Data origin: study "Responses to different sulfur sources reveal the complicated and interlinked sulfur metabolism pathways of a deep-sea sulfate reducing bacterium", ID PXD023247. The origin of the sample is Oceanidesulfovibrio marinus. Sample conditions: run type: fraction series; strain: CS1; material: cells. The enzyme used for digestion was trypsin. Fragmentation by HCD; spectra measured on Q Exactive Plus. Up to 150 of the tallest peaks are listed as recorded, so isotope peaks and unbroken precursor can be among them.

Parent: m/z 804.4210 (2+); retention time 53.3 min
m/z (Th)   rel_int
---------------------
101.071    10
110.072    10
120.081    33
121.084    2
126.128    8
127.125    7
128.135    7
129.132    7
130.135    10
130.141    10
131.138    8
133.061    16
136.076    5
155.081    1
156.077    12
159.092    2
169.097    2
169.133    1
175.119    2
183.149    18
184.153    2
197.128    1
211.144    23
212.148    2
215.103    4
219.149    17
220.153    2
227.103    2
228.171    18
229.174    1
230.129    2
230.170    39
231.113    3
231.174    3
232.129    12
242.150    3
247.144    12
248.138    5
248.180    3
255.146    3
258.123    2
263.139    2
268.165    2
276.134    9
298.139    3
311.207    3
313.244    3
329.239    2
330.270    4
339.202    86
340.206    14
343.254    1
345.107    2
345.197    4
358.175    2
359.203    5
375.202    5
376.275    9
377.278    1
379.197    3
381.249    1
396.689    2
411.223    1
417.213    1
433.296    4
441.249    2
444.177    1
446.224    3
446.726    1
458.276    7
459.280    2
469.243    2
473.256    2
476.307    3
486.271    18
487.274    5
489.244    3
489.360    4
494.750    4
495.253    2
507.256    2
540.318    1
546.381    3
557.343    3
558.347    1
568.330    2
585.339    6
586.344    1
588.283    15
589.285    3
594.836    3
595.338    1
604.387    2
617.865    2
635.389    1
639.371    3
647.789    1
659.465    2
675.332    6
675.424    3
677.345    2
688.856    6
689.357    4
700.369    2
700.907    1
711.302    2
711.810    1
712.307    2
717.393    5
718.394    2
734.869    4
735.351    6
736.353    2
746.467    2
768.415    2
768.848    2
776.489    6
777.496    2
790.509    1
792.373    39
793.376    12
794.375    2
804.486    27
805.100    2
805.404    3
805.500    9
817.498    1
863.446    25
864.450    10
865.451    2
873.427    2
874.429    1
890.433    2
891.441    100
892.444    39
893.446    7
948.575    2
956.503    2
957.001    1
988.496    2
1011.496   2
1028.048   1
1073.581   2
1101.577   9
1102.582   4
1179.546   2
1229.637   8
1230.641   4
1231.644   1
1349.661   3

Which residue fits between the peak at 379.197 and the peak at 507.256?
Gap: 128.059 | Match: glutamine (Q) | Residue mass: 128.059

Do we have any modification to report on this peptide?
Yes: a TMT 6/10/11-plex tag on the N-terminus.

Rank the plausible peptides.
  (+229.16)-DQDFGVPLQFVN (confidence 99%)

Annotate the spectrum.
133.061 y1, 232.129 y2, 379.197 y3, 507.256 y4, 717.393 y6, 345.197 b1, 473.256 b2, 588.283 b3, 735.351 b4, 792.373 b5, 891.441 b6, 988.496 b7, 1101.577 b8, 1229.637 b9, 215.103 y2-NH3, 489.244 y4-H2O, 700.369 y6-NH3, 873.427 b6-H2O, 863.446 a6, 1073.581 a8, 339.202 int. PLQ, 375.202 int. QFV, 486.271 int. PLQF, 585.339 int. PLQFV, 101.071 imm. Q, 120.081 imm. F, 230.170 whole tag, 126.128 tag reporter, 127.125 tag reporter, 128.135 tag reporter, 129.132 tag reporter, 130.135 tag reporter, 130.141 tag reporter, 131.138 tag reporter, 121.084 imm. F M+1, 231.174 whole tag M+1, 340.206 int. PLQ M+1, 487.274 int. PLQF M+1, 586.344 int. PLQFV M+1, 589.285 b3 M+1, 718.394 y6 M+1, 736.353 b4 M+1, 793.376 b5 M+1, 794.375 b5 M+2, 864.450 a6 M+1, 865.451 a6 M+2, 874.429 b6-H2O M+1, 892.444 b6 M+1, 893.446 b6 M+2, 1102.582 b8 M+1, 1230.641 b9 M+1, 1231.644 b9 M+2

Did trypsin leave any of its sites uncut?
None.

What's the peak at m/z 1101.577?
Ion: b8. m/z: 1101.577. Corresponds to the first 8 residues (DQDFGVPL), charge 1+.